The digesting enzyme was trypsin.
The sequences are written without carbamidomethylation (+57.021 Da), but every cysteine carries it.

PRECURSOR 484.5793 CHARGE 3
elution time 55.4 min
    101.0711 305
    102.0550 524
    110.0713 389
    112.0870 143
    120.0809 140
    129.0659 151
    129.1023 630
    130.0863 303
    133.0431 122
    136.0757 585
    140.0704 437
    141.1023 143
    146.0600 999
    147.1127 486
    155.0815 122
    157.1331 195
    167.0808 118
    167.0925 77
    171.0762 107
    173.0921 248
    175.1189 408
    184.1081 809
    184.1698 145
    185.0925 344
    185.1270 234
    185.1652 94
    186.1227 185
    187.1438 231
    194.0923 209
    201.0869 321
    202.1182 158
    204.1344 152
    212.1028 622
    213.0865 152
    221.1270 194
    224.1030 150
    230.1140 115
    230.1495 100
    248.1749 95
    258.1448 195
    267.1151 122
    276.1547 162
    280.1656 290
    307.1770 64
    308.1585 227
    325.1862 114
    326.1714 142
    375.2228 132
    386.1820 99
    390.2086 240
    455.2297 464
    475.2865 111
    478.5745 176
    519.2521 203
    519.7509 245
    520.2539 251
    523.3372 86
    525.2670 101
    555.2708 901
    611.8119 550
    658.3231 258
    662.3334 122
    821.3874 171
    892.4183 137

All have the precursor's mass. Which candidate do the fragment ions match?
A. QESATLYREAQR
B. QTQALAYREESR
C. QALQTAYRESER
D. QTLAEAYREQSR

(D)

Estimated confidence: very high, 99%
Fragment matches: y1 (175.1189), y3 (390.2086), y4 (519.2521), y7^2 (455.2297), y8^2 (519.7509), y9^2 (555.2708), y10^2 (611.8119), y11^2 (662.3334), b2 (230.1140), y5-17 (658.3231), y6-17 (821.3874), y7-17 (892.4183), b2-18 (212.1028), b2-17 (213.0865), b3-18 (325.1862), b3-17 (326.1714), b5-18 (525.2670), a1 (101.0711), a2 (202.1182), prec-18^3 (478.5745), internal-EAYR (520.2539), Imm-E (102.0550), Imm-R-17 (112.0870), Imm-Y (136.0757)